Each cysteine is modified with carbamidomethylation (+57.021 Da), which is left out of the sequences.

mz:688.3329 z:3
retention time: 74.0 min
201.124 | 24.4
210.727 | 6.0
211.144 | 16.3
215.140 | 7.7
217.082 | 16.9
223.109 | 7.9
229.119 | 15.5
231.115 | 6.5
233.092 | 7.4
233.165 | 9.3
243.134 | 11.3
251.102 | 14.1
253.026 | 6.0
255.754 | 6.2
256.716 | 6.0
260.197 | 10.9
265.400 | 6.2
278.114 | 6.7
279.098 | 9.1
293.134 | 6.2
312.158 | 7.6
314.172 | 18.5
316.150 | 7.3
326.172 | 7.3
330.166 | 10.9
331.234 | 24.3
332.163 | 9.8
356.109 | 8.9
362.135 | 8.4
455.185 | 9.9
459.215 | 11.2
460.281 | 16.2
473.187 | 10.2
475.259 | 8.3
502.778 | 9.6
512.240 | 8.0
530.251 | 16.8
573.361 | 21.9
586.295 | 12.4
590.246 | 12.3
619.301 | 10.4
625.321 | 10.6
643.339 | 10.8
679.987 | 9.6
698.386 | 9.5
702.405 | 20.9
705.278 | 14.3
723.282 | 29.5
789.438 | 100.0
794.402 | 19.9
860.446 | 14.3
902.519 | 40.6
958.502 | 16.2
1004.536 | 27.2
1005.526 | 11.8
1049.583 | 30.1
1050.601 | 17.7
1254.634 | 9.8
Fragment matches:
260.197	y2
331.234	y3
460.281	y4
573.361	y5
702.405	y6
789.438	y7
902.519	y8
1049.583	y9
251.102	b2
723.282	b6
233.092	b2-H2O
332.163	b3-H2O
590.246	b5-H2O
705.278	b6-H2O
223.109	a2
201.124	int(LS)
215.140	int(EL-CO)
217.082	int(SE)
229.119	int(VE)
243.134	int(EL)
279.098	int(DY)
312.158	int(LSE-H2O)
314.172	int(LEA)
316.150	int(SVE)
330.166	int(LSE)
473.187	int(VEED)
Best hit: YSVEEDYQFLSELEALK (prob. 99%)
Modifications: none | Elemental formula: C94H139N19O33 | Theoretical neutral mass: 2061.9783 Da | Precursor error: -0.7 ppm | Bond coverage: 10 of 16 | Observed mass: 2061.977 Da | Residues whose order the peaks leave open: Y1-S2, V3-D6, Y7-Q8, L16-K17

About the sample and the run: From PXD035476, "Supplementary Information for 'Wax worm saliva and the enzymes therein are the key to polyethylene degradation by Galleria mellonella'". Organism: Galleria mellonella. Sample details: material: saliva; time: larva; medium: beeswax. Peptides were produced with trypsin as the protease. Source instrument: Q Exactive HF.